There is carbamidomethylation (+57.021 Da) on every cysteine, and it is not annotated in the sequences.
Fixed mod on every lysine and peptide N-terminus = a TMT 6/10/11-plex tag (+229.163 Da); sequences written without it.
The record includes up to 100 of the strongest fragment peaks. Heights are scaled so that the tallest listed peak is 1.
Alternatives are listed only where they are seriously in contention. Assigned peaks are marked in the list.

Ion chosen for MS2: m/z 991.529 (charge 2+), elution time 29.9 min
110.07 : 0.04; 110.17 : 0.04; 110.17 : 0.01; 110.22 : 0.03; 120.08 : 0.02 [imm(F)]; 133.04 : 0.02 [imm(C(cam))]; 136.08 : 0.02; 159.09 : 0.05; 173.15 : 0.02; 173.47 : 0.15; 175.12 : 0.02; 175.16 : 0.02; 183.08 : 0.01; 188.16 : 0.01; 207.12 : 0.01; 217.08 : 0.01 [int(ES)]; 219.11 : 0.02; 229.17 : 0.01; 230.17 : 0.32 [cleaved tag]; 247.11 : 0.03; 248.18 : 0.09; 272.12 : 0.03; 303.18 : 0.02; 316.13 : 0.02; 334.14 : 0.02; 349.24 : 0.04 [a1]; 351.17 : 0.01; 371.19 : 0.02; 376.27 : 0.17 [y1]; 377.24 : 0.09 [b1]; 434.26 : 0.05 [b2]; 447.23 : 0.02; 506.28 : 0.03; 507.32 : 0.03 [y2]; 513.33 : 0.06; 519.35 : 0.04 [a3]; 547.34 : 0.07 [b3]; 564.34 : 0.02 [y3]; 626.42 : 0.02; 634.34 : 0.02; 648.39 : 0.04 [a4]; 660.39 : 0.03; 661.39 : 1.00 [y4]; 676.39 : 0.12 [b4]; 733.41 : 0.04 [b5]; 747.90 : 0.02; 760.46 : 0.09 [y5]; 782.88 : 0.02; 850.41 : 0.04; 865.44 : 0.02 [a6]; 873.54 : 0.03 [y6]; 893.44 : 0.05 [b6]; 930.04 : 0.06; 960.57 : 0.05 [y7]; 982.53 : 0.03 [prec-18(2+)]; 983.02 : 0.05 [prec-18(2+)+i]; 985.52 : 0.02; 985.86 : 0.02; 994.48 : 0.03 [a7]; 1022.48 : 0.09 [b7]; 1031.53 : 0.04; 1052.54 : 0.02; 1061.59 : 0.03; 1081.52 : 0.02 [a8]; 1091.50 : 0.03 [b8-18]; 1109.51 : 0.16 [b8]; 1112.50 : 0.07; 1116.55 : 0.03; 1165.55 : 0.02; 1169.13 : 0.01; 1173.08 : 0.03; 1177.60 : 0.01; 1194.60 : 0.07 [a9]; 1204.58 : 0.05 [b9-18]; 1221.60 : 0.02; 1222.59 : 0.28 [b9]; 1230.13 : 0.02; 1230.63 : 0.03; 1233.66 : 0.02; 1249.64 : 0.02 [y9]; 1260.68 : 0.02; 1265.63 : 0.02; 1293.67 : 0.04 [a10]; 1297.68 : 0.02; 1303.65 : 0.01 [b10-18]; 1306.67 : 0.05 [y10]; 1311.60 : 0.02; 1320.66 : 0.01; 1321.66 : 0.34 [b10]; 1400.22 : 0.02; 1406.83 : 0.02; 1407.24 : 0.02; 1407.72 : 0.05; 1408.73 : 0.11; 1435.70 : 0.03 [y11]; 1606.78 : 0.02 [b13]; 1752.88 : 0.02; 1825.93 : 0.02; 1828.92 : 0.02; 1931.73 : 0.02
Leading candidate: FGLEGCESLVPGMK
How sure: 99%
Backbone bonds with an ion: 13 of 13
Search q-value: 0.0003
Taxon: Chaetomium thermophilum
Measured neutral mass: 1981.043 Da
Residues whose order the peaks leave open: none

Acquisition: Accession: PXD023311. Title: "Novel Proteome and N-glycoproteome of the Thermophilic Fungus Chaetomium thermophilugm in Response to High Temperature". Material from Thermochaetoides thermophila was analysed. Sample conditions: strain: CGMCC 3.17990; material: mycelium; medium: CCM medium; time: 3 days growth; temperature: 30, 50 and 55 °C mixed in one TMT set; fraction: 8. The proteins had been digested by trypsin. Acquisition details: instrument Q Exactive Plus, fragmentation HCD.